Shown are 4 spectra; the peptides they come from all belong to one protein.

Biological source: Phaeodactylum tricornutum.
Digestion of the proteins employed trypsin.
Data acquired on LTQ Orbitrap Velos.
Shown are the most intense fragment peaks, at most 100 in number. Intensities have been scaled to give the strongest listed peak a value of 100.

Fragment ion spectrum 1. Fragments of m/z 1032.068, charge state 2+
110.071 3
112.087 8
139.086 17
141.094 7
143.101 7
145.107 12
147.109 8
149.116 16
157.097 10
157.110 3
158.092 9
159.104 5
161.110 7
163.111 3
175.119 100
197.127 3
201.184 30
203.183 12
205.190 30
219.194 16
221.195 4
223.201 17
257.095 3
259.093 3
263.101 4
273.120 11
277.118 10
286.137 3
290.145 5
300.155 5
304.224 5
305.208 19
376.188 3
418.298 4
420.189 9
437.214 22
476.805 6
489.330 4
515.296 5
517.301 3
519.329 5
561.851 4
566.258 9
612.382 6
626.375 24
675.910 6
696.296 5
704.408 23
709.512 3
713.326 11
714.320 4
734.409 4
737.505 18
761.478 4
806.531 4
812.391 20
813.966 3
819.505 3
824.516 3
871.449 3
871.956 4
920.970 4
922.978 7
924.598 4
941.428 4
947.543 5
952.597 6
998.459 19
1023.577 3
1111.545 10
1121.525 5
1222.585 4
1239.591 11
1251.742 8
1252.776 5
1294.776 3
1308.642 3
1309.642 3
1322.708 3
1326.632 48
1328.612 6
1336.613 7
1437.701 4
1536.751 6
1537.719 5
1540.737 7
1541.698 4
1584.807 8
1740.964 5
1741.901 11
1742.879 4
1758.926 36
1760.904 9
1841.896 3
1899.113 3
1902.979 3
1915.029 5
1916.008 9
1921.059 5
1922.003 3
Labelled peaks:
- 175.119: y1
- 1326.632: y11
- 626.375: b6^2+
- 437.214: y3
- 812.391: y6
- 998.459: y8
- 737.505: b1
- 273.120: y2-NH3
- 713.326: y5
- 1239.591: y10
- 1111.545: y9
- 277.118: int. FE
- 566.258: y4
- 420.189: y3-NH3
- 158.092: y1-NH3
- 112.087: R-NH3 immonium
- 1251.742: b6
- 952.597: b3
- 675.910: b7^2+
- 696.296: y5-NH3
- 290.145: y2
- 300.155: int. LGE
- 263.101: int. FD
- 806.531: b2-H2O
- 1222.585: y10-NH3
- 924.598: a3
- 941.428: y7
- 286.137: int. GEV
- 709.512: a1
- 376.188: int. EVF
- 1023.577: p-NH3^2+
- 1309.642: y11-H2O isotope
- 1308.642: y11-H2O
- 813.966: b9^2+
Top hit: [+304.2054]-K[+304.2054]SQLGEVFEFDR
Confidence: 99%

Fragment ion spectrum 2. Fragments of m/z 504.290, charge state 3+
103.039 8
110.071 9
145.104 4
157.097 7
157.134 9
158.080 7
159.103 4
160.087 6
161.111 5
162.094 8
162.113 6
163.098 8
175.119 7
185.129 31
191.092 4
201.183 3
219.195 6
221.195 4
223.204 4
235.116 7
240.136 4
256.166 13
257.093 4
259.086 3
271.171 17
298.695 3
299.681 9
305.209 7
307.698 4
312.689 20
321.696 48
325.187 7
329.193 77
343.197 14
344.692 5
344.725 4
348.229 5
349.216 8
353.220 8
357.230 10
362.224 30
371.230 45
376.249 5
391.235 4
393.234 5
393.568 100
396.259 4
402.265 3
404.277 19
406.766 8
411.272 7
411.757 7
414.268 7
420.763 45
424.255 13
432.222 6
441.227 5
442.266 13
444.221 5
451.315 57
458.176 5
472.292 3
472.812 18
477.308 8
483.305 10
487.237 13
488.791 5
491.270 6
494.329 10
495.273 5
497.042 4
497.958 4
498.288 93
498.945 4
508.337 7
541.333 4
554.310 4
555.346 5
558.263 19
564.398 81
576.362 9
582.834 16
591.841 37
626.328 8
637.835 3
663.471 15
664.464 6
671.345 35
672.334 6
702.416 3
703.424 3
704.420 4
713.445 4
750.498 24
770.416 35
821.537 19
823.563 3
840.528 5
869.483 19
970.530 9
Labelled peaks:
- 498.288: p-H2O^3+
- 329.193: y3
- 321.696: b3^2+
- 371.230: b4^2+
- 420.763: b5^2+
- 591.841: b8^2+
- 770.416: y7
- 671.345: y6
- 362.224: b4-H2O^2+
- 312.689: b3-H2O^2+
- 558.263: y5
- 869.483: y8
- 404.277: b1
- 271.171: b2^2+
- 582.834: b8-H2O^2+
- 970.530: y9
- 110.071: H immonium
- 477.308: b6^2+
- 411.757: b5-H2O^2+
- 175.119: y1
- 840.528: b5
- 444.221: y4
- 541.333: b2
Top hit: [+304.2054]-VHTVVLNDPGR
Confidence: 99%

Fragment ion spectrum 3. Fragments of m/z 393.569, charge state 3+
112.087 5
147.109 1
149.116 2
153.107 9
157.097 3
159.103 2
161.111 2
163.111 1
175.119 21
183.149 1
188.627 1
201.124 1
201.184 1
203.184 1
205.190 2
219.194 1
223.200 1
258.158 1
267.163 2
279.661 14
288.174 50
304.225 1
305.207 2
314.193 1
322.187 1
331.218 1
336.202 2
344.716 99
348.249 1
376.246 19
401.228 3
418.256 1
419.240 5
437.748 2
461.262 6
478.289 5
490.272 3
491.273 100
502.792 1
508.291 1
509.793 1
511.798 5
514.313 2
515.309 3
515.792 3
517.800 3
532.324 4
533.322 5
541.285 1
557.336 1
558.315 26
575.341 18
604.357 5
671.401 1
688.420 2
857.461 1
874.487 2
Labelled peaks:
- 491.273: b2
- 344.716: y5^2+
- 288.174: y4^2+
- 558.315: y4-NH3
- 175.119: y1
- 376.246: b1
- 575.341: y4
- 279.661: y4-NH3^2+
- 461.262: y3-NH3
- 604.357: b3
- 112.087: R-NH3 immonium
- 478.289: y3
- 401.228: int. PFR
- 514.313: int. IPFR
- 336.202: y5-NH3^2+
- 688.420: y5
- 348.249: a1
- 671.401: y5-NH3
- 502.792: b6^2+
- 331.218: y2
- 314.193: y2-NH3
Top hit: [+304.2054]-ADIPFRR
Confidence: 98%

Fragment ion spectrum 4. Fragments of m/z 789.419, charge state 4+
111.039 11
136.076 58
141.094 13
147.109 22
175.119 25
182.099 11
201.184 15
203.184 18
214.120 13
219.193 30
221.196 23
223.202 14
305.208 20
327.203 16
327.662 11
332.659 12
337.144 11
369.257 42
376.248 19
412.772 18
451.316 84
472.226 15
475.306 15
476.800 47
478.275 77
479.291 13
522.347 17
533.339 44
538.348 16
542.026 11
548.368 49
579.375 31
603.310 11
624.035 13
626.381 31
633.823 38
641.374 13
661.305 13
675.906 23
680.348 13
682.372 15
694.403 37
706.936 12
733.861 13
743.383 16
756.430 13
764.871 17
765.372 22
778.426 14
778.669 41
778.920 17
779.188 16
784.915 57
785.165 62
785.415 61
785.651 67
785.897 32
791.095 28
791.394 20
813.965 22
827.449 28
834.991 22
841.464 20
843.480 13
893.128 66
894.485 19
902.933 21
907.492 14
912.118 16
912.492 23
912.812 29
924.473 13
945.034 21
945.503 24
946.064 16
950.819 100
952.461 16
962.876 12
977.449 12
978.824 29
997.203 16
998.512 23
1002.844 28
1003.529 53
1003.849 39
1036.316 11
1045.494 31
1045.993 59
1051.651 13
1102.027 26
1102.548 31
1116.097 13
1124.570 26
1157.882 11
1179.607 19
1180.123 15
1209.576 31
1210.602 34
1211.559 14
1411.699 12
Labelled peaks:
- 478.275: y4
- 893.128: b18^3+
- 785.165: p-NH3^4+
- 785.415: p-NH3^4+ isotope
- 1045.993: y18^2+ isotope
- 784.915: p-H2O^4+
- 476.800: b3^2+
- 533.339: b4^2+
- 369.257: b1^2+
- 633.823: y11^2+
- 1209.576: y21^2+
- 1045.494: y18^2+
- 626.381: b6^2+
- 1102.027: y19^2+
- 175.119: y1
- 675.906: b7^2+
- 813.965: b9^2+
- 765.372: y13^2+ isotope
- 902.933: y15^2+
- 945.034: b11^2+
- 412.772: b2^2+
- 764.871: y13^2+
- 952.461: y16^2+
- 682.372: b12^3+
- 680.348: y6
Top hit: [+304.2054]-K[+304.2054]SQLGEVFEFDRTSLESDGVFR
Confidence: 99%

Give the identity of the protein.
Photosystem II CP47 reaction center protein (psbB, A0A6B9XNA4).

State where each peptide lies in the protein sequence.
VHTVVLNDPGR (8-18), ADIPFRR (379-385), KSQLGEVFEFDR (423-434), KSQLGEVFEFDRTSLESDGVFR (423-444).

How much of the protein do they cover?
40 of 509 residues (8%).